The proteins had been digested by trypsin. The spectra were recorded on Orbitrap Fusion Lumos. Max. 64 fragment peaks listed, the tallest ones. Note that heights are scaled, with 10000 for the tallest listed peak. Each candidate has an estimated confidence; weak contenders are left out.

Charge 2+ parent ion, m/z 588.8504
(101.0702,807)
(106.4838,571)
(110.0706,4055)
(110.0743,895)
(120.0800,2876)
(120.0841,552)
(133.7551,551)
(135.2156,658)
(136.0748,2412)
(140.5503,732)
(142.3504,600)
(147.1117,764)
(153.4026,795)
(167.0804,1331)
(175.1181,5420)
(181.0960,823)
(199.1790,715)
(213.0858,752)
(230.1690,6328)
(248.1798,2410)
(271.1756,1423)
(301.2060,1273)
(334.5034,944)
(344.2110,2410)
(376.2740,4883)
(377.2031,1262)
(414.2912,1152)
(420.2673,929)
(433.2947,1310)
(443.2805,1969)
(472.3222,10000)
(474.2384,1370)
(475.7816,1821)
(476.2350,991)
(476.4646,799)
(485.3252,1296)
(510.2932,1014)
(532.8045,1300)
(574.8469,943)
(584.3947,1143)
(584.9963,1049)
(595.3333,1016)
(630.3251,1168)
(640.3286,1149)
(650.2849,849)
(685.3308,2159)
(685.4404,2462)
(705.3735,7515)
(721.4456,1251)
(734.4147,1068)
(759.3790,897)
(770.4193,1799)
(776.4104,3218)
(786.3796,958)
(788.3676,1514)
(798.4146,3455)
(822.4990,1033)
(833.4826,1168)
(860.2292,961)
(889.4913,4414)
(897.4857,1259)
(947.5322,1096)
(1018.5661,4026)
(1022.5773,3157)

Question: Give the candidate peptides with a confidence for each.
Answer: [TMT6plex]-NVFN[Deamidated]ALIR
ID confidence: 99%
Other possibilities: -

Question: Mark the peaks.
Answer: 120.0800 (imm(F)), 175.1181 (y1), 230.1690 (cleaved tag), 271.1756 (y2-NH3), 344.2110 (b1), 443.2805 (b2), 472.3222 (y4), 705.3735 (b4), 734.4147 (y6), 759.3790 (b5-NH3), 776.4104 (b5), 833.4826 (y7), 889.4913 (b6)

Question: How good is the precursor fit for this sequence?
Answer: theoretical_mz=588.8506; error=-0.3 ppm.

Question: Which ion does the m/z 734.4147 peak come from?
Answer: m/z 734.4147, ion y6, the last 6 residues (FNALIR), charge 1+.

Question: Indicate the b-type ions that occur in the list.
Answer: b1, b2, b4, b5 and b6.

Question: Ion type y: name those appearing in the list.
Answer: y1, y4, y6 and y7.